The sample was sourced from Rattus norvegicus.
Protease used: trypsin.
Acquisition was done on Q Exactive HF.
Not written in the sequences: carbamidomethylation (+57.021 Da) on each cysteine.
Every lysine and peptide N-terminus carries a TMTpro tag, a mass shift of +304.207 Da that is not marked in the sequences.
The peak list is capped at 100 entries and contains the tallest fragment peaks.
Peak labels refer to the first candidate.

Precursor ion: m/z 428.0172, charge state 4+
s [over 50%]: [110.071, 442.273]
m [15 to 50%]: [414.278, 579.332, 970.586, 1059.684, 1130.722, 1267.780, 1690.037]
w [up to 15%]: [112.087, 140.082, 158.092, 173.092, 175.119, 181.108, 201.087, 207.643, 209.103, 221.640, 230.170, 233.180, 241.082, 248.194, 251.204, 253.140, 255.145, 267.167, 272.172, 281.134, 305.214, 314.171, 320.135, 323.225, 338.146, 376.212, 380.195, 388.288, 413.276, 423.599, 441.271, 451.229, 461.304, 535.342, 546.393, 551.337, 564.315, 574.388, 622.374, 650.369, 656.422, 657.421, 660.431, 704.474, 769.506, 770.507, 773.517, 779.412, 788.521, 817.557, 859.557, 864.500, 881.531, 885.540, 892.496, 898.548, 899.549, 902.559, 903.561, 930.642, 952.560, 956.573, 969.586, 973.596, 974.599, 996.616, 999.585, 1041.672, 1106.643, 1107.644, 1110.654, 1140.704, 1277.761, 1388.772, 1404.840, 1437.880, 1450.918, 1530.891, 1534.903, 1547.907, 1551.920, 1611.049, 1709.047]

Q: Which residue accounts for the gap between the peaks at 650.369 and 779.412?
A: The interval measures 129.043 and matches glutamate (E), residue mass 129.043.

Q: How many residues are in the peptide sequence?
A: It contains 9 residues.

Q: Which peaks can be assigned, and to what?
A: y1 175.119; y2 272.172; y3 704.474; y4 817.557; y5 930.642; y6 1059.684; y7 1130.722; y8 1267.780; b1 442.273; b1++ 221.640; b2 579.332; b3 650.369; b4 779.412; b5 892.496; b7 1437.880; y1-NH3 158.092; y2-NH3 255.145; y6-H2O 1041.672; a1 414.278; a2 551.337; a3 622.374; a5 864.500; precursor 1709.047; int. AE-CO 173.092; int. HA-CO 181.108; int. AE 201.087; int. HA 209.103; int. AEL 314.171; int. HAE-H2O 320.135; int. HAE 338.146; int. HAEL 451.229; int. LK 546.393; int. ELLK 788.521; H immonium 110.071; R-NH3 immonium 112.087; cleaved tag 305.214

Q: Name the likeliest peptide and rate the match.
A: HHAELLKPR (secure)

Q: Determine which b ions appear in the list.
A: b1, b2, b3, b4, b5 and b7.

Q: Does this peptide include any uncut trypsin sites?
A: Count: 0.